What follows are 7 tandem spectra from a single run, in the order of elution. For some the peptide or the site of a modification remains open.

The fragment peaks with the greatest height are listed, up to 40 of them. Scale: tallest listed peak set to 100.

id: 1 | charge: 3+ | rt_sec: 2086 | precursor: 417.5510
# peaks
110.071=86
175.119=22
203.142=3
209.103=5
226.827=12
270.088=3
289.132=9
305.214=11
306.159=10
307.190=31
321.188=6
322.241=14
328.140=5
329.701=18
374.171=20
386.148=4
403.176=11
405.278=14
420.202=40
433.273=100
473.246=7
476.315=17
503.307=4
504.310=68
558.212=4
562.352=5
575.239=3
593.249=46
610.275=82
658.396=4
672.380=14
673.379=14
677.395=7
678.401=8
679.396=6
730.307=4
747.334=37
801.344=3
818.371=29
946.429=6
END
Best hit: (tmtpro)-QAHW(kyn)NMR
Confidence: 0.90
Elemental formula: C47[13C]7H84N16[15N]2O14S; Theoretical neutral mass: 1249.6311 Da; Bonds covered: 6 of 6; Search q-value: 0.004
Peak assignments: 175.12 -> y(1) +R, 306.16 -> y(2) +M, 420.20 -> y(3) +N, 610.28 -> y(4) +W(kyn), 747.33 -> y(5) +H, 374.17 -> y(5)^2, 818.37 -> y(6) +A, 433.27 -> b(1) +(tmtpro)-Q, 504.31 -> b(2) +A, 321.19 -> b(3)^2 +H, 473.25 -> b(5)^2 +W(kyn)N, 289.13 -> y(2)-17, 403.18 -> y(3)-17, 593.25 -> y(4)-17, 730.31 -> y(5)-17, 801.34 -> y(6)-17, 405.28 -> a(1), 476.32 -> a(2), 209.10 -> internal AH, 328.14 -> internal HW(kyn), 110.07 -> imm H, 305.21 -> cleaved tag

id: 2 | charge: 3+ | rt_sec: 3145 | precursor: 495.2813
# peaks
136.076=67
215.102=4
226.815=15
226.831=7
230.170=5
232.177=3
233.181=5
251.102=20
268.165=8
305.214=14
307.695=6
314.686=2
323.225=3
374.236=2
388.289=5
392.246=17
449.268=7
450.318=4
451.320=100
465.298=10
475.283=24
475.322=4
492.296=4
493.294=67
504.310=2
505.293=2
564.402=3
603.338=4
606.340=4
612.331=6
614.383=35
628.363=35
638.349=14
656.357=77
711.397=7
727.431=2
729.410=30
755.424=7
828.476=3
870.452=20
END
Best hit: (tmtpro)-STYVDYK(tmtpro)
Confidence: 0.99
Elemental formula: C56[13C]14H108N10[15N]4O20; Theoretical neutral mass: 1482.8215 Da; Bonds covered: 6 of 6; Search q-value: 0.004
Peak assignments: 451.32 -> y(1) +K(tmtpro), 614.38 -> y(2) +Y, 307.70 -> y(2)^2, 729.41 -> y(3) +D, 828.48 -> y(4) +V, 392.25 -> b(1) +(tmtpro)-S, 493.29 -> b(2) +T, 656.36 -> b(3) +Y, 755.42 -> b(4) +V, 870.45 -> b(5) +D, 711.40 -> y(3)-18, 475.28 -> b(2)-18, 638.35 -> b(3)-18, 465.30 -> a(2), 628.36 -> a(3), 727.43 -> a(4), 215.10 -> internal VD, 136.08 -> imm Y, 305.21 -> cleaved tag

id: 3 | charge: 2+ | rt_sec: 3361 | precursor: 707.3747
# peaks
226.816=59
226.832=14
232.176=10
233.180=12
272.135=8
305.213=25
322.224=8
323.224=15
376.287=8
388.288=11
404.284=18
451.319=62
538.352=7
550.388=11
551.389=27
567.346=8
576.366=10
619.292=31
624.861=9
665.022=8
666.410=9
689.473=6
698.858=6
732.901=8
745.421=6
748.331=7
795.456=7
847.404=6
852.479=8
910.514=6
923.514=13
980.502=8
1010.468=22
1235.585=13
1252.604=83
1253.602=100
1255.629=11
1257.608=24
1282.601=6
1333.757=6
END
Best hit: (tmtpro)-VYVEGAW(ox)NR
Confidence: 0.75
Peak assignments: 619.29 -> y(5), 748.33 -> y(6) +E, 847.40 -> y(7) +V, 1010.47 -> y(8) +Y, 404.28 -> b(1) +(tmtpro)-V, 567.35 -> b(2) +Y, 666.41 -> b(3) +V, 795.46 -> b(4) +E, 852.48 -> b(5) +G, 923.51 -> b(6) +A, 272.14 -> y(2)-17, 376.29 -> a(1), 698.86 -> precursor-17^2, 305.21 -> cleaved tag

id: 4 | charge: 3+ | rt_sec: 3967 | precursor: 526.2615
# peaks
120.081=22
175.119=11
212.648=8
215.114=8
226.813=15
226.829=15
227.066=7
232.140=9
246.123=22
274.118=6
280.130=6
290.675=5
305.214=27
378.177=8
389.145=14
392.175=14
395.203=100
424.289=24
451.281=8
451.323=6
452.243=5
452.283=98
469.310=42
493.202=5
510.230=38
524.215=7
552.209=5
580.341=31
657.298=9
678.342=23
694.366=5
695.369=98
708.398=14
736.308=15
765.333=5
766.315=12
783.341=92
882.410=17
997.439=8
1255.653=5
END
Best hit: (tmtpro)-FQDVGS(-h2o)FDYGR
Confidence: 0.90
Elemental formula: C66[13C]7H102N16[15N]2O21; Theoretical neutral mass: 1575.7642 Da; Bonds covered: 9 of 10; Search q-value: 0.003
Peak assignments: 175.12 -> y(1) +R, 232.14 -> y(2) +G, 395.20 -> y(3) +Y, 510.23 -> y(4) +D, 657.30 -> y(5) +F, 783.34 -> y(7) +GS(-h2o), 392.18 -> y(7)^2, 882.41 -> y(8) +V, 997.44 -> y(9) +D, 452.28 -> b(1) +(tmtpro)-F, 580.34 -> b(2) +Q, 695.37 -> b(3) +D, 215.11 -> y(2)-17, 378.18 -> y(3)-17, 493.20 -> y(4)-17, 765.33 -> y(7)-18, 766.32 -> y(7)-17, 678.34 -> b(3)-17, 424.29 -> a(1), 274.12 -> internal GS(-h2o)F, 389.15 -> internal GS(-h2o)FD, 120.08 -> imm F, 305.21 -> cleaved tag

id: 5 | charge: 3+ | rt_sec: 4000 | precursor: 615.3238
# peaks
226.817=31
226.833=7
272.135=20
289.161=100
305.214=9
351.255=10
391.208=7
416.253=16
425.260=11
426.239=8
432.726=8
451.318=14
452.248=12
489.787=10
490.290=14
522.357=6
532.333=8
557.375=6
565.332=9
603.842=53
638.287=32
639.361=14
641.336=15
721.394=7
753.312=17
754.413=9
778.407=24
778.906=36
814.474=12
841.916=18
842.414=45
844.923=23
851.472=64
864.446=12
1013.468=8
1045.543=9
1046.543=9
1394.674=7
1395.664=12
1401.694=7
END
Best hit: (tmtpro)-RLAGEFLDAYN(deam)NR
Confidence: 0.99
Elemental formula: C75[13C]7H127N21[15N]2O25; Theoretical neutral mass: 1842.9549 Da; Bonds covered: 6 of 12; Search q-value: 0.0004; Protein's organism: Bdellovibrio bacteriovorus
Peak assignments: 289.16 -> y(2) +NR, 638.29 -> y(5) +AYN(deam), 753.31 -> y(6) +D, 1013.47 -> y(8) +FL, 416.25 -> b(5)^2, 489.79 -> b(6)^2 +F, 603.84 -> b(8)^2 +LD, 639.36 -> b(9)^2 +A, 778.41 -> b(11)^2 +YN(deam), 272.14 -> y(2)-17, 557.38 -> b(2)-17, 814.47 -> b(5)-17, 305.21 -> cleaved tag, 778.91 -> b(11)^2+i

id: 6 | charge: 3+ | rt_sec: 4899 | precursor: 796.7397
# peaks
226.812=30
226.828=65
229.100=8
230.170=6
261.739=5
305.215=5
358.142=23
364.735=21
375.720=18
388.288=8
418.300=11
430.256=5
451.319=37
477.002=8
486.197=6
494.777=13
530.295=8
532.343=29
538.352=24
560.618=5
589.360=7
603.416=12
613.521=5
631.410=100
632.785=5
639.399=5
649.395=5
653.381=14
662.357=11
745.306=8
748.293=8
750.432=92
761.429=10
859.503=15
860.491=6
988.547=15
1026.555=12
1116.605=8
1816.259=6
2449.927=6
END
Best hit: (tmtpro)-INVPMEAGFDMEPDSK(tmtpro)
Confidence: 0.99
Elemental formula: C92[13C]14H168N20[15N]4O33S2; Theoretical neutral mass: 2387.1998 Da; Bonds covered: 10 of 15; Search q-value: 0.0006; Protein's organism: Bdellovibrio bacteriovorus
Peak assignments: 451.32 -> y(1) +K(tmtpro), 538.35 -> y(2) +S, 653.38 -> y(3) +D, 750.43 -> y(4) +P, 375.72 -> y(4)^2, 418.30 -> b(1) +(tmtpro)-I, 532.34 -> b(2) +N, 631.41 -> b(3) +V, 859.50 -> b(5) +PM, 988.55 -> b(6) +E, 1116.61 -> b(8) +AG, 603.42 -> a(3), 229.10 -> internal PM, 358.14 -> internal PME, 305.22 -> cleaved tag

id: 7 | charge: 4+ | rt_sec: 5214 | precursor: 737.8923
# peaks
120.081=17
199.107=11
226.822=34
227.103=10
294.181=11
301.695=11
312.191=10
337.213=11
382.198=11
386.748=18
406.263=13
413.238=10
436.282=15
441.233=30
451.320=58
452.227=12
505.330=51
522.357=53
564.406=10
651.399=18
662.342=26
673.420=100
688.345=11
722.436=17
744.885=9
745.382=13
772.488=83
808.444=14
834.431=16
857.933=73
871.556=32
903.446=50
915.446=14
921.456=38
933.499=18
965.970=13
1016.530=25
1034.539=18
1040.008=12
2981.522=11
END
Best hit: (tmtpro)-TVPAVVFTDPEIAAAGMTEAEAK(tmtpro) plus a sodium ion in place of a proton (+21.982 Da), site not determined
Confidence: 0.90
Protein's organism: Bdellovibrio bacteriovorus
Peak assignments: 451.32 -> y(1) +K(tmtpro), 522.36 -> y(2) +A, 651.40 -> y(3) +E, 722.44 -> y(4) +A, 688.35 -> y(11)^2, 744.89 -> y(12)^2 +I, 857.93 -> y(14)^2 +PE, 915.45 -> y(15)^2 +D, 965.97 -> y(16)^2 +T, 406.26 -> b(1) +(tmtpro)-T, 505.33 -> b(2) +V, 673.42 -> b(4) +PA, 772.49 -> b(5) +V, 871.56 -> b(6) +V, 199.11 -> internal PE-28, 227.10 -> internal PE, 120.08 -> imm F, 745.38 -> y(12)^2+i

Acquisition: The peptides come from proteins digested with trypsin. Measured on Orbitrap Fusion Lumos.